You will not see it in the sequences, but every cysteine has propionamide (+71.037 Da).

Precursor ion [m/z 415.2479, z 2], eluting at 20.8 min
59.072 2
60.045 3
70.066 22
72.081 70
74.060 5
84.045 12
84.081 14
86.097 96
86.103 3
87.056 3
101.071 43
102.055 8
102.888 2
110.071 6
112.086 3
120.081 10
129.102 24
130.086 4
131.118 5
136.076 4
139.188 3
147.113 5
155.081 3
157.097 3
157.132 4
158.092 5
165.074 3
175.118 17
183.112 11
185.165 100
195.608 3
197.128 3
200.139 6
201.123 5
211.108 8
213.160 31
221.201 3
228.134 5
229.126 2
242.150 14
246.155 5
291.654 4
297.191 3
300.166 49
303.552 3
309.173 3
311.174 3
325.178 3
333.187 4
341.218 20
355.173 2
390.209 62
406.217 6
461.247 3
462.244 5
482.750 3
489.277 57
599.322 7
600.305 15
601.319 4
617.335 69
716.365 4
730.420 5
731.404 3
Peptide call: VLQVGSAR
Assignment confidence: confident, 99%
Mods: none
Elemental formula: C35H64N12O11
Explained intensity: 80%
Backbone bonds with an ion: 7 of 7
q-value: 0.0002
Interpreted peaks: 175.118: y1, 246.155: y2, 333.187: y3, 390.209: y4, 195.608: y4^2, 489.277: y5, 617.335: y6, 309.173: y6^2, 730.420: y7, 213.160: b2, 341.218: b3, 158.092: y1-17, 229.126: y2-17, 599.322: y6-18, 600.305: y6-17, 300.166: y6-18^2, 185.165: a2, 129.102: int. VG-28, 157.097: int. VG, 200.139: int. QV-28, 228.134: int. QV, 242.150: int. LQ, 60.045: imm S, 72.081: imm V, 84.045: imm Q-17, 86.097: imm L/I, 101.071: imm Q, 112.086: imm R-17

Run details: The sample analysed here came from Bos taurus. Sample conditions: strain: German Holstein; material: kidney cortex and medulla; medium: total mixed ration, 15% crude protein. The protein sample was treated with trypsin for digestion. Tandem mass spectra were obtained on Q Exactive HF.